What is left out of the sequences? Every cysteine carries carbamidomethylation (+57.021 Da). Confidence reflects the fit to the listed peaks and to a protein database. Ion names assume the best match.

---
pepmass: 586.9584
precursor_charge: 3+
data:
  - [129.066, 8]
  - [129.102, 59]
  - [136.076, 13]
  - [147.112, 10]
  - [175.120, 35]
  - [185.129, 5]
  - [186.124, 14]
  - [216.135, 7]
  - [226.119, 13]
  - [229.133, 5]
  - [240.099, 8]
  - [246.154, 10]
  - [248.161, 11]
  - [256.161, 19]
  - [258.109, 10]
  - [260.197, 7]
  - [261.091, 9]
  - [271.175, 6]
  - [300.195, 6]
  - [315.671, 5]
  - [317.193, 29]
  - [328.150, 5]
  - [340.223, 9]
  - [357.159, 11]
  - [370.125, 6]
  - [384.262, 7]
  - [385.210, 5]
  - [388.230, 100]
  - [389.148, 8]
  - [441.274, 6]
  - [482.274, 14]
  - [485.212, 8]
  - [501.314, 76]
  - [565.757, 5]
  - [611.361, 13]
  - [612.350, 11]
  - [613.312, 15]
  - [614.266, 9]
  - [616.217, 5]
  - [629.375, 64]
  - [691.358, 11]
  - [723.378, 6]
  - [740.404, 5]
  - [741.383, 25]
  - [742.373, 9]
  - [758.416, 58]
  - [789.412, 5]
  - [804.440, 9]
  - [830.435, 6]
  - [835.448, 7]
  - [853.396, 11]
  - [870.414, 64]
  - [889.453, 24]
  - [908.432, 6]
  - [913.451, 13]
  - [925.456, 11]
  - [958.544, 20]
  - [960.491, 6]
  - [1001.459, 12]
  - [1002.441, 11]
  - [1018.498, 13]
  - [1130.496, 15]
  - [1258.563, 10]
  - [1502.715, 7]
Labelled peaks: 175.120 -> y1, 246.154 -> y2, 317.193 -> y3, 388.230 -> y4, 501.314 -> y5, 629.375 -> y6, 758.416 -> y7, 889.453 -> y8, 1018.498 -> y9, 1502.715 -> y13, 129.066 -> b2, 482.274 -> b5, 613.312 -> b6, 870.414 -> b8, 1001.459 -> b9, 1130.496 -> b10, 565.757 -> b10 2+, 1258.563 -> b11, 229.133 -> y2-NH3, 612.350 -> y6-NH3, 740.404 -> y7-H2O, 853.396 -> b8-NH3, 185.129 -> int. LA, 186.124 -> int. GK, 226.119 -> int. PQ, 240.099 -> int. QE-H2O, 258.109 -> int. QE, 261.091 -> int. EM, 357.159 -> int. PQM, 389.148 -> int. MQE
Rank 1: AGKPQMQEMEQLAAAR
Confidence in the match: 99%
Other candidates: none found
Modifications: none; Calculated monoisotopic mass: 1757.8553 Da; Mass error: -1.1 ppm; Matched intensity: 65%; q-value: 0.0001; Observed mass: 1757.853 Da; Stretches of unproven order: A1-G2, P4-Q5

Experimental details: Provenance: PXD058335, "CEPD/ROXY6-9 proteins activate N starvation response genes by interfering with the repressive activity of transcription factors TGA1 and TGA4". This one is from Arabidopsis thaliana. Sample conditions: strain: Col-0; material: root; treatment: biotin 150 µM, 1 h; extract: streptavidin pull-down of biotinylated proteins. Proteolysis was carried out with trypsin. The measurements were made on Q Exactive HF. Charge deconvolution was applied to those fragments whose charge was readable.